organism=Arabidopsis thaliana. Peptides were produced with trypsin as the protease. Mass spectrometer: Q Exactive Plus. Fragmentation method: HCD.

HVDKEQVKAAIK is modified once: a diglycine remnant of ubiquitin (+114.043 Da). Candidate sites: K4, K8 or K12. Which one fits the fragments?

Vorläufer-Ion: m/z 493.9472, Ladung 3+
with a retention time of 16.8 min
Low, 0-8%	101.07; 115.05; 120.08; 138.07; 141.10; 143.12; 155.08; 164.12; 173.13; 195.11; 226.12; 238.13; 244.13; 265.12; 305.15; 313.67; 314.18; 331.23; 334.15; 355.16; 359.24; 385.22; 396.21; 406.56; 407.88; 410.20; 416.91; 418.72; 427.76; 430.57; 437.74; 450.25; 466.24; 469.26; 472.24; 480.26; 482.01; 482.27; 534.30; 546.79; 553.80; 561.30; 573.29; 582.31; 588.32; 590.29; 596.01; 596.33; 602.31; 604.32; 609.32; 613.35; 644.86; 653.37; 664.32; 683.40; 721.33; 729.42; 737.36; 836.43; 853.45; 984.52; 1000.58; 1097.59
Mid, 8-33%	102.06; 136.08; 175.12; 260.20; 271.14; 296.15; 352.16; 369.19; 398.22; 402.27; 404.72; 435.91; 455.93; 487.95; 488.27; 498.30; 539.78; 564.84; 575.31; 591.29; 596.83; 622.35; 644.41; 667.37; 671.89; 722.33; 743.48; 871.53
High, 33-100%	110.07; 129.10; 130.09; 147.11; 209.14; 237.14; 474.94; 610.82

K8, not K4, is consistent with b6^2 at 369.19, y5 at 644.41 and y6 at 743.48. Supporting ion data: y1 at 147.11, y4 at 402.27 and b10^2 at 610.82. Fit: K8, not K12. With the modification at K8, the peptide reads HVDKEQVK[+114.0429]AAIK.

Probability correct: 99%
Peak annotations:
Q immonium 101.07
E immonium 102.06
H immonium 110.07
y1-H2O 129.10
y1-NH3 130.09
y1 147.11
a2 209.14
b2 237.14
DK internal 244.13
y2 260.20
b5-H2O^2 296.15
b5^2 305.15
K[+114.0429]A internal 314.18
y3 331.23
b3-H2O 334.15
b3 352.16
b6^2 369.19
K[+114.0429]AA internal 385.22
y4 402.27
b7-NH3^2 410.20
b7^2 418.72
y7-NH3^2 427.76
b4 480.26
prec-H2O^3 487.95
prec-NH3^3 488.27
K[+114.0429]AAI internal 498.30
b8^2 539.78
y9^2 564.84
b9^2 575.31
b5-H2O 591.29
b10-NH3^2 602.31
b10^2 610.82
y10-H2O^2 613.35
y10^2 622.35
y5 644.41
b11^2 667.37
y11^2 671.89
b6 737.36
y6 743.48
b7 836.43
y7 871.53
y8 1000.58